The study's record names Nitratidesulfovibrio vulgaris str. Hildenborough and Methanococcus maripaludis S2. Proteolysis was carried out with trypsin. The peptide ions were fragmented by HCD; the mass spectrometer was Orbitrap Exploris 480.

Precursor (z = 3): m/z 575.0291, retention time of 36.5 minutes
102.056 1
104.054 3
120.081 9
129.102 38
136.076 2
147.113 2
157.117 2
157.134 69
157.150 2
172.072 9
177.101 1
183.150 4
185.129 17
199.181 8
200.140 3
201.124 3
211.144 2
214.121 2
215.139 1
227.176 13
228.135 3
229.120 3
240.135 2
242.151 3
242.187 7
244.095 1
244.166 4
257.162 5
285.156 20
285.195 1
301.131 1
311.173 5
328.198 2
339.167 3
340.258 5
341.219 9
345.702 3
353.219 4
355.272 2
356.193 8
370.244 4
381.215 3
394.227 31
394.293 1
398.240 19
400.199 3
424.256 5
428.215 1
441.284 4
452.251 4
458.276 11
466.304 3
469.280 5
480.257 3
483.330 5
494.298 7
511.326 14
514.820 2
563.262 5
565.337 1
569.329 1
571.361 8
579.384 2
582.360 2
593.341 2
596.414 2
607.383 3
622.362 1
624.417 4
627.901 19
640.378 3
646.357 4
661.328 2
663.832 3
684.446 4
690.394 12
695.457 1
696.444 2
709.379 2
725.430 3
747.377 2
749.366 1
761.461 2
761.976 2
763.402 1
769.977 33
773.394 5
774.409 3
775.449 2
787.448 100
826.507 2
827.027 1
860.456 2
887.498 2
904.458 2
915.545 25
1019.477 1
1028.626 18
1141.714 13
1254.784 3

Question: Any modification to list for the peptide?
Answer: No modifications to list.

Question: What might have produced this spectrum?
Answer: AIGNIILIKPPITGRF - 99%

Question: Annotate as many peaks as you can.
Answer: imm. F = 120.08; a(2)+ = 157.13; GN internal = 172.07; PI-CO internal = 183.15; b(2)+ = 185.13; II-CO internal = 199.18; NI-CO internal = 200.14; PI internal = 211.14; IT internal = 215.14; II internal = 227.18; NI internal = 228.14; b(3)+ = 242.15; IK internal = 242.19; IGN internal = 285.16; a(4)+ = 328.20; b(4)-NH3+ = 339.17; IIL internal = 340.26; NII internal = 341.22; y(6)++ = 345.70; LIK internal = 355.27; b(4)+ = 356.19; y(7)++ = 394.23; IGNI internal = 398.24; a(5)+ = 441.28; b(5)-NH3+ = 452.25; y(8)++ = 458.28; b(5)+ = 469.28; y(4)+ = 480.26; y(9)++ = 514.82; b(6)-NH3+ = 565.34; y(10)++ = 571.36; b(6)+ = 582.36; y(5)+ = 593.34; y(11)++ = 627.90; y(12)++ = 684.45; y(6)+ = 690.39; b(7)+ = 695.46; y(14)-NH3++ = 761.46; y(14)++ = 769.98; y(7)+ = 787.45; y(15)++ = 826.51; y(8)+ = 915.55; y(9)+ = 1028.63; y(10)+ = 1141.71; y(11)+ = 1254.78